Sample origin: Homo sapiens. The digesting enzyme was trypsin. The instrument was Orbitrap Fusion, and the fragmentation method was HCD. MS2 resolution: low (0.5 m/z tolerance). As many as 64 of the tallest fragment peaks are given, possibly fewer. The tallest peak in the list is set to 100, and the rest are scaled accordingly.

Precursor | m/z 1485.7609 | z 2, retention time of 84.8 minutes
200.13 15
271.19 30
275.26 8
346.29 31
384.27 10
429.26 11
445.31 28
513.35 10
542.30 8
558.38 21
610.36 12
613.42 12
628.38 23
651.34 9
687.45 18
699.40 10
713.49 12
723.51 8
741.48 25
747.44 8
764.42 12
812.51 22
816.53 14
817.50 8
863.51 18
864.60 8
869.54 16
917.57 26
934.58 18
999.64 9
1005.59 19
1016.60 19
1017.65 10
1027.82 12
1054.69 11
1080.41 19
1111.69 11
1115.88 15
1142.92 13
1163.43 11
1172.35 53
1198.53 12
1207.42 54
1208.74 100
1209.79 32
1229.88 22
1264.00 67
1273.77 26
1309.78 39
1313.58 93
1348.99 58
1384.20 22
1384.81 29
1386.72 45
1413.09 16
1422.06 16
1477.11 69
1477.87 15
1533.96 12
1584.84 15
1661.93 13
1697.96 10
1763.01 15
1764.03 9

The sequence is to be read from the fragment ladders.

With a charge of 2+, the precursor at m/z 1485.7609 amounts to 2969.507 Da as a neutral molecule.

The y series goes from the C-terminus, and its starting value is water plus a proton (19.018):
y 275.26: +256.24 = tentatively K/Q + K/Q
y 346.29: +71.03 = A
y 445.31: +99.02 = V
y 558.38: +113.07 = L/I
y 687.45: +129.07 = E
y 816.53: +129.08 = E
y 917.57: +101.04 = T
y 1054.69: +137.12 = H
y 1111.69: +57.00 = G
y 1208.74: +97.05 = P
y 1309.78: +101.04 = T
y 1584.84: +275.06 = possibly F + K/Q, or K/Q + M(+15.99)
y 1697.96: +113.12 = L/I
Whole peptide (MH+) minus the last y ion: 1272.55 = residues left unassigned

b series, reading in from the N-terminus, initial value a proton (1.007):
b2 200.13: +199.12 = possibly A + K/Q
b3 271.19: +71.06 = A
b4 384.27: +113.08 = L/I
b5 513.35: +129.08 = E
b6 628.38: +115.03 = D
b7 741.48: +113.10 = L/I
b8 812.51: +71.03 = A
b9 869.54: +57.03 = G
b10 1016.60: +147.06 = F
b12 1273.77: +257.17 = possibly A + W, or E + K/Q, or R + T
b13 1386.72: +112.95 = L/I
b14 1533.96: +147.24 = F
b15 1661.93: +127.97 = K/Q
b16 1763.01: +101.08 = T

Together the steps give <gap 199.12>ALEDLAGF<gap 257.17>LF(K/Q)TPGHTEELVA<gap 256.24>, with each open stretch written as its mass. Mass does not tell L from I, so L stands for either.

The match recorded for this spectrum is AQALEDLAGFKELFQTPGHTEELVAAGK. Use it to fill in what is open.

- AQ: calculated 199.096, observed 199.12
- KE: calculated 257.138, observed 257.17
- AGK: calculated 256.154, observed 256.24
Total: 2969.513 Da calculated, 2969.507 Da from the precursor.

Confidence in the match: 0.99
Fragment ions: 275.26: y3+; 346.29: y4+; 445.31: y5+; 558.38: y6+; 687.45: y7+; 816.53: y8+; 917.57: y9+; 1054.69: y10+; 1111.69: y11+; 1208.74: y12+; 1309.78: y13+; 1584.84: y15+; 1697.96: y16+; 1080.41: y20++; 1115.88: y21++; 1172.35: y22++; 1229.88: y23++; 200.13: b2+; 271.19: b3+; 384.27: b4+; 513.35: b5+; 628.38: b6+; 741.48: b7+; 812.51: b8+; 869.54: b9+; 1016.60: b10+; 1273.77: b12+; 1386.72: b13+; 1533.96: b14+; 1661.93: b15+; 1763.01: b16+; 1027.82: b19++; 1207.42: b22++; 1264.00: b23++; 1313.58: b24++; 1348.99: b25++; 610.36: b6-H2O+; 723.51: b7-H2O+; 999.64: b10-NH3+; 713.49: a7+; 1477.11: p-H2O++; 817.50: y8+ 13C; 1017.65: b10+ 13C; 1209.79: y12+ 13C; 1764.03: b16+ 13C